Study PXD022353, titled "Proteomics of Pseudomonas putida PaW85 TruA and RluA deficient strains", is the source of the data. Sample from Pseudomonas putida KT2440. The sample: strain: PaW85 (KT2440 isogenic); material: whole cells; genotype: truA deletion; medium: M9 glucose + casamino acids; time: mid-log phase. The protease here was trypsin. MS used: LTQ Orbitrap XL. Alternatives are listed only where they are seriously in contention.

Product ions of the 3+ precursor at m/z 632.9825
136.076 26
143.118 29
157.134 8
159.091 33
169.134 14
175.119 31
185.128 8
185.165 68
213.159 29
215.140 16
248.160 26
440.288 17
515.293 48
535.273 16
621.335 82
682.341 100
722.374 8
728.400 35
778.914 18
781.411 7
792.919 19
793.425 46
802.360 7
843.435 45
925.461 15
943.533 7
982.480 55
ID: IANDSPFGLGGSVFTADTK (prob. 90%)
Modifications: none; Calculated mass: 1895.9265 Da; Error: -0.4 ppm; Share of listed intensity explained: 29%; Bonds covered: 7 of 18; Source protein: NAD+-dependent succinate semialdehyde dehydrogenase (sad-I, Q88K05); Stretches of unproven order: I1-A2, N3-L9, G11-S12, T15-D17, T18-K19
Annotated peaks:
157.134: a2
185.128: b2
248.160: y2
535.273: y5
682.341: y6
781.411: y7
925.461: y9
982.480: y10